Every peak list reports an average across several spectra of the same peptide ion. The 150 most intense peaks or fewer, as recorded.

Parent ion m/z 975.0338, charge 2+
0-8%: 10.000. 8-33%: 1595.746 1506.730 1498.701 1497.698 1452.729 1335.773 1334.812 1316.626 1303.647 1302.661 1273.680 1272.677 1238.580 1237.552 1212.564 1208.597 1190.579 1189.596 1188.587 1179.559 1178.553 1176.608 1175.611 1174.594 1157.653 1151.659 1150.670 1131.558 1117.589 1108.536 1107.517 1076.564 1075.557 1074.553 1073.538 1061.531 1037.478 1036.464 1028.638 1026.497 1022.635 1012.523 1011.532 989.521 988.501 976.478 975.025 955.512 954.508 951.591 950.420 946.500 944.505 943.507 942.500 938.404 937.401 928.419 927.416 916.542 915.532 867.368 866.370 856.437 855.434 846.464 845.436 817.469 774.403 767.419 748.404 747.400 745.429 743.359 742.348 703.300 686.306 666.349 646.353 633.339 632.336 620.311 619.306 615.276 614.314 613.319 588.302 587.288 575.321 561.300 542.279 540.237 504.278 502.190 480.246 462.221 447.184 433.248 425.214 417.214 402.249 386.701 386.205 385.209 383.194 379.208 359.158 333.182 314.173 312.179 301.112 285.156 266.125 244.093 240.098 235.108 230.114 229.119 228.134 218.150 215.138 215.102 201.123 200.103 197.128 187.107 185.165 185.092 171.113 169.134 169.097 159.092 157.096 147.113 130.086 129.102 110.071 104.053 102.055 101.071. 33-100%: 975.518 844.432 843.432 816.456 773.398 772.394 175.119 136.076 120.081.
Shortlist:
  Q[Gln->pyro-Glu]QFDIAIQAAIGTHIIAR: 90%
Elemental formula: C88H141N25O25
Theoretical neutral mass: 1948.0530 Da
Backbone bonds with an ion: 8 of 17
Protein: Elongation factor 4 (lepA, P60785)
Position in protein: 522-539
Stretches of unproven order: Q1-Q2, F3-D4, A10-A17
Fragment assignments:
imm Q	101.071
imm H	110.071
imm F	120.081
y1	175.119
b2	240.098
a3	359.158
b4	502.190
a5	587.288
b5	615.276
b6	686.306
b16-H2O(2+)	843.432
y16-H2O(2+)	846.464
y9	951.591
precursor(2+)	975.025
y10	1022.635
y11	1150.670
y11 iso1	1151.659
y13	1334.812

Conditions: Sample origin: Escherichia coli. For these spectra the fragmentation method was HCD.